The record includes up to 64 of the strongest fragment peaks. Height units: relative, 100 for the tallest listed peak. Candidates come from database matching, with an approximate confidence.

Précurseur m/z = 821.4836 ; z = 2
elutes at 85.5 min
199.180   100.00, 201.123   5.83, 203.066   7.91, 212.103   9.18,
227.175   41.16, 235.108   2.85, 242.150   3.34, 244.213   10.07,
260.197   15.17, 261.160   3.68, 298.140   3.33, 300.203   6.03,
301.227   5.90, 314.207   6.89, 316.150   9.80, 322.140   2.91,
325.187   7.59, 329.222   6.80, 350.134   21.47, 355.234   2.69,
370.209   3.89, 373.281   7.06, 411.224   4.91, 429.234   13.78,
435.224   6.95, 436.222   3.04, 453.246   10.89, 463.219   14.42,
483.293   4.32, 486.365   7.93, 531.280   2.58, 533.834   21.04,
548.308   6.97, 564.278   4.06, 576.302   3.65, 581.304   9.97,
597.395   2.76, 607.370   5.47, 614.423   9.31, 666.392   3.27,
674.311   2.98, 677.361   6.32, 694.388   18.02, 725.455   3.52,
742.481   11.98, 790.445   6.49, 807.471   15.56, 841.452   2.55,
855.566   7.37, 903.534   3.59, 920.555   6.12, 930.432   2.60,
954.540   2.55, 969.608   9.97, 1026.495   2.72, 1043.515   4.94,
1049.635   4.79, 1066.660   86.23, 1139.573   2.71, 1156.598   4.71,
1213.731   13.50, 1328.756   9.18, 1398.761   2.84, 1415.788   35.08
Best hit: LISDFPNLQQLIIK
P(correct): 99%
Mods: none; Calculated mass: 1640.9501 Da; Precursor mass error: +1.5 ppm; Intensity explained: 83%; Protein match: Leucine-rich repeat containing protein (EHI_177990, C4M553); Species: Entamoeba histolytica
Annotation: a2 199.180 | IS internal 201.123 | SD internal 203.066 | PN internal 212.103 | b2 227.175 | LQ internal 242.150 | y2 260.197 | ISD-H2O internal 298.140 | b3 314.207 | ISD internal 316.150 | PNL internal 325.187 | SDF internal 350.134 | QLI internal 355.234 | LQQ internal 370.209 | y3 373.281 | b4-H2O 411.224 | b4 429.234 | PNLQ internal 453.246 | ISDF internal 463.219 | LQQL internal 483.293 | y4 486.365 | y9^2+ 533.834 | a5 548.308 | b5 576.302 | PNLQQ internal 581.304 | y5-NH3 597.395 | y10^2+ 607.370 | y5 614.423 | PNLQQL internal 694.388 | y6-NH3 725.455 | y6 742.481 | y7 855.566 | y8 969.608 | y9-NH3 1049.635 | y9 1066.660 | b10-NH3 1139.573 | b10 1156.598 | y10 1213.731 | y11 1328.756 | y12-NH3 1398.761 | y12 1415.788

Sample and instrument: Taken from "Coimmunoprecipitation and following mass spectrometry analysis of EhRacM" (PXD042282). In terms of species, the sample is from Entamoeba histolytica HM-1:IMSS. Conditions of this sample: strain: HM-1:IMSS; material: trophozoites; genotype: empty vector (pEhEx-HA mock); treatment: DSP crosslinking; medium: BIS medium; extract: anti-HA co-immunoprecipitation eluate. The proteins underwent trypsin digestion. The data come from Orbitrap Fusion Lumos.